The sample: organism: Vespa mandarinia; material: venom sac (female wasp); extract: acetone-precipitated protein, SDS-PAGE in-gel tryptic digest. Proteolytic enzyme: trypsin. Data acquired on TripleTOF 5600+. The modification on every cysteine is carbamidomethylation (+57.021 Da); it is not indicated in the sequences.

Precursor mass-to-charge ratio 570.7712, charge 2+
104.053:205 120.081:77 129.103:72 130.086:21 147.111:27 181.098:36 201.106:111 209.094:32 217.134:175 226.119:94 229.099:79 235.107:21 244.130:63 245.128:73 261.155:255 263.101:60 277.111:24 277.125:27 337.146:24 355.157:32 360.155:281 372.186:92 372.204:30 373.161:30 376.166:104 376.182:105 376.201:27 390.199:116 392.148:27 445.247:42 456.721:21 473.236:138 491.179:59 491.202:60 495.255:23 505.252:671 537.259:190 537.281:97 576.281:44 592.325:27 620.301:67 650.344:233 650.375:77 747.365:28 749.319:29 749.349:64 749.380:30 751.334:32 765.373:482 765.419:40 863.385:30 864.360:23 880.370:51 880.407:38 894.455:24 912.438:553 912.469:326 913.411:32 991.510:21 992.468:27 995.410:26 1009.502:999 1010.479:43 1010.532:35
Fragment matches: 147.111 is y1+ +K; 261.155 is y2+ +N; 390.199 is y3+ +E; 537.259 is y4+ +F; 650.344 is y5+ +L; 765.373 is y6+ +D; 912.438 is y7+ +F; 456.721 is y7++; 1009.502 is y8+ +P; 505.252 is y8++; 229.099 is b2+ +MP; 376.166 is b3+ +F; 491.202 is b4+ +D; 751.334 is b6+ +LF; 880.407 is b7+ +E; 130.086 is y1-NH3+; 244.130 is y2-NH3+; 372.186 is y3-H2O+; 747.365 is y6-H2O+; 992.468 is y8-NH3+; 201.106 is a2+; 217.134 is int PF-CO; 235.107 is int FD-CO; 245.128 is int PF; 263.101 is int FD; 360.155 is int PFD; 376.182 is int FDL; 473.236 is int PFDL; 620.301 is int PFDLF; 749.349 is int PFDLFE; 104.053 is Imm-M; 120.081 is Imm-F
Candidate: MPFDLFENK (confident)
Precursor mass error: -3.8 ppm; Bonds covered: 8 of 8; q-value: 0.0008